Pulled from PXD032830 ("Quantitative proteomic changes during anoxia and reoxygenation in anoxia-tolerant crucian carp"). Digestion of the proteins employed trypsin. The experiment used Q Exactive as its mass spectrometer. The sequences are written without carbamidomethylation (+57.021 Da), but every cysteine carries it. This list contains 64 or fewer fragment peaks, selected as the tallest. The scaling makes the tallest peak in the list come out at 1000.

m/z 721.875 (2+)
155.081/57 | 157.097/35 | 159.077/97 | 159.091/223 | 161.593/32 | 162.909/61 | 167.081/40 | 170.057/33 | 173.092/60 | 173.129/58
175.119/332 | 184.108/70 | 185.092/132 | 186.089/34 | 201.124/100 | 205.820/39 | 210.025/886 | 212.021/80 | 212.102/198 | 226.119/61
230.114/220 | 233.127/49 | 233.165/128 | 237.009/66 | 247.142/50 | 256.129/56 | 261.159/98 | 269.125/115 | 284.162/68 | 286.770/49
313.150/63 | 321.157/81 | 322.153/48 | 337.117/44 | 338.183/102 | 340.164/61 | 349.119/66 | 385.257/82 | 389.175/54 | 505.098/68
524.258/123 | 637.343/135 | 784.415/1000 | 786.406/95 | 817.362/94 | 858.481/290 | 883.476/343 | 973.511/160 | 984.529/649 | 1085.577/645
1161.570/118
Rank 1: GATGATTVFLWYR - confident, 99%
Modified residues: none | Residues the ladder does not order: G1-T3, G4-A5
Matched peaks: 155.081 = int. AT-18 | 159.077 = int. TG | 159.091 = imm. W | 173.092 = int. AT | 173.129 = int. TV-28 | 175.119 = y(1) | 201.124 = int. TV | 212.102 = b(3)-18 | 230.114 = b(3) | 233.165 = int. FL-28 | 247.142 = int. VF | 261.159 = int. FL | 269.125 = b(4)-18 | 321.157 = y(2)-17 | 338.183 = y(2) | 340.164 = b(5)-18 | 524.258 = y(3) | 637.343 = y(4) | 784.415 = y(5) | 883.476 = y(6) | 984.529 = y(7) | 1085.577 = y(8)